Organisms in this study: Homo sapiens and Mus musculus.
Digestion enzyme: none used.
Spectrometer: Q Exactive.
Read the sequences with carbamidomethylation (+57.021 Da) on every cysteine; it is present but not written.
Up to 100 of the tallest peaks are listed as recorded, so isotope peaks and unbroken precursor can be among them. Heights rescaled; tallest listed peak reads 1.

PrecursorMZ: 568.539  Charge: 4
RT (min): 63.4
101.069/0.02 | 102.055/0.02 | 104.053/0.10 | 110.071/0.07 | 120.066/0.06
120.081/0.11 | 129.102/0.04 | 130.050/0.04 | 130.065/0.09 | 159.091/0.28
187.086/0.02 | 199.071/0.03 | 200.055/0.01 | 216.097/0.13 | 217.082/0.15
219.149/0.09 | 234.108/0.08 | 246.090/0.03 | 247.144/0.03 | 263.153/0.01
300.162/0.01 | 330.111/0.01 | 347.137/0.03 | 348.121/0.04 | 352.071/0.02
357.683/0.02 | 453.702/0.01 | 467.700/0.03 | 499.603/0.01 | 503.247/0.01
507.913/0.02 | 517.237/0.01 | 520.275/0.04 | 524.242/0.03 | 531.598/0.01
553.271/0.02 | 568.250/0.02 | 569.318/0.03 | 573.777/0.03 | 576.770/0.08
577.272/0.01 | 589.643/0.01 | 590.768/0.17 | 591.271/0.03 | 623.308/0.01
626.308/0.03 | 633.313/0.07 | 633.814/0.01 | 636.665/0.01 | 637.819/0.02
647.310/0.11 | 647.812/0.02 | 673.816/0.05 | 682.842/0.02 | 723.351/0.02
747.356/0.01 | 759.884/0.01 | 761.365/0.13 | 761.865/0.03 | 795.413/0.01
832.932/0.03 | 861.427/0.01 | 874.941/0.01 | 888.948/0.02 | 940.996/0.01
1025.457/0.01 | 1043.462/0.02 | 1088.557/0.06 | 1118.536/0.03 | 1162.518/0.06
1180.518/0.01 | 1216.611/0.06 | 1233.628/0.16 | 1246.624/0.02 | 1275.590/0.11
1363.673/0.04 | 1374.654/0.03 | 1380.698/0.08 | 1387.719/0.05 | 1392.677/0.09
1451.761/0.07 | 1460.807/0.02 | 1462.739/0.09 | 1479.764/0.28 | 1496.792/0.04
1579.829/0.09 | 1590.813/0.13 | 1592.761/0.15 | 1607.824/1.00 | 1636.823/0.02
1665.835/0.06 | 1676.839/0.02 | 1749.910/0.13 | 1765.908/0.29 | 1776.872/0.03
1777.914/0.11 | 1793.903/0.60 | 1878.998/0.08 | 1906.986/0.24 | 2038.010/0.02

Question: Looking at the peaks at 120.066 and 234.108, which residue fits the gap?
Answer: Difference 114.042, in line with asparagine (N) (residue mass 114.043).

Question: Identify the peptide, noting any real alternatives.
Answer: {"KYLDSRRAQDFVQWLMNT": 0.99}

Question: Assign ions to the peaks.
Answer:
ion	m/z
y(1)+	120.066
y(2)+	234.108
b(4)+	520.275
b(10)+	1233.628
b(11)+	1380.698
b(12)+	1479.764
b(13)+	1607.824
b(14)+	1793.903
b(15)+	1906.986
b(16)+	2038.010
y(1)-H2O+	102.055
y(2)-H2O+	216.097
y(2)-NH3+	217.082
y(3)-H2O+	347.137
y(3)-NH3+	348.121
b(4)-NH3+	503.247
b(10)-NH3+	1216.611
b(11)-NH3+	1363.673
b(12)-NH3+	1462.739
b(13)-H2O++	795.413
b(14)-NH3+	1776.872
b(14)-NH3++	888.948
a(13)+	1579.829
a(14)+	1765.908
a(15)+	1878.998
int. FV-CO	219.149
int. MN	246.090
int. FV	247.144
Q immonium	101.069
M immonium	104.053
F immonium	120.081
W immonium	159.091

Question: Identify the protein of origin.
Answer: Pro-glucagon (GCG, P01275, Homo sapiens), residues 64 to 81 (other genes whose proteins hold it: 1).

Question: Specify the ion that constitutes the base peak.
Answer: m/z: 1607.824 | Ion: b(13)+ | Description: the first 13 residues (KYLDSRRAQDFVQ), charge 1+

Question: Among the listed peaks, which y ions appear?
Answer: y1 and y2.